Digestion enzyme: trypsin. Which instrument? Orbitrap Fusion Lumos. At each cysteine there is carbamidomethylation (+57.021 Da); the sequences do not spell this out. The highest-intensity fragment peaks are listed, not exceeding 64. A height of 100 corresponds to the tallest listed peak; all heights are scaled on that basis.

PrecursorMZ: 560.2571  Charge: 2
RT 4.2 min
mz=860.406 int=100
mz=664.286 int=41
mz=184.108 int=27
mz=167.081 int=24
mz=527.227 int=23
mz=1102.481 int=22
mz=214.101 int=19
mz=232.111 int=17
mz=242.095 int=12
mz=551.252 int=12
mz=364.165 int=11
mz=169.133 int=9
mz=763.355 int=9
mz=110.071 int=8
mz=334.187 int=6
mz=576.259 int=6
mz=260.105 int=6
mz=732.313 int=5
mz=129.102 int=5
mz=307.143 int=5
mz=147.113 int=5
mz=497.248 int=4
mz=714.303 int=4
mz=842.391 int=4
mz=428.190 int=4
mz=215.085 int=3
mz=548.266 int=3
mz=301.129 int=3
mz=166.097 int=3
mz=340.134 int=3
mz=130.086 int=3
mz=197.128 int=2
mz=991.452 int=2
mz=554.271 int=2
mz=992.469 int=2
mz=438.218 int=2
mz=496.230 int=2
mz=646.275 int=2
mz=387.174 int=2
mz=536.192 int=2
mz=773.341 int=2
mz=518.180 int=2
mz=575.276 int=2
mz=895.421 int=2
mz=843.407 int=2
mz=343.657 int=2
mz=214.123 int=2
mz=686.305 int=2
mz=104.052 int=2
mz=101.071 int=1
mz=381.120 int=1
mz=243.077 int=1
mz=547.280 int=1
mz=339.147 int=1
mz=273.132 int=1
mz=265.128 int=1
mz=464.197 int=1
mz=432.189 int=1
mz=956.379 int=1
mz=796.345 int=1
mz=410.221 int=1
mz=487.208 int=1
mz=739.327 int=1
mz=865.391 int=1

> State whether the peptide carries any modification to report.
None.

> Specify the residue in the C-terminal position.
Residue: lysine (K).

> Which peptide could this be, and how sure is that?
QMPVHYGCK - secure, 99%

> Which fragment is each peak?
- 101.07: a1
- 104.05: imm M
- 110.07: imm H
- 129.10: y1-H2O
- 130.09: y1-NH3
- 147.11: y1
- 169.13: internal-PV-CO
- 197.13: internal-PV
- 232.11: a2
- 242.10: b2-H2O
- 243.08: b2-NH3
- 260.11: b2
- 273.13: internal-HY-CO
- 301.13: internal-HY
- 307.14: y2
- 334.19: internal-PVH
- 339.15: b3-H2O
- 340.13: b3-NH3
- 364.17: y3
- 381.12: internal-YGC
- 438.22: b4-H2O
- 487.21: b8++
- 496.23: y8++
- 497.25: internal-PVHY
- 518.18: internal-HYGC
- 527.23: y4
- 551.25: precursor-H2O++
- 554.27: internal-PVHYG
- 575.28: b5-H2O
- 576.26: b5-NH3
- 664.29: y5
- 714.30: internal-PVHYGC
- 739.33: b6-NH3
- 763.36: y6
- 796.35: b7-NH3
- 860.41: y7
- 956.38: b8-NH3
- 991.45: y8

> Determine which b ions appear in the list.
b2 and b8.

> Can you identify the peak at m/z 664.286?
The ion y5 gives the peak at m/z 664.286; it corresponds to the last 5 residues (HYGCK), charge 1+.

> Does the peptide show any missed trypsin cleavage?
Count: 0.

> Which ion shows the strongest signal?
Ion: y7. m/z: 860.406. Corresponds to the last 7 residues (PVHYGCK), charge 1+.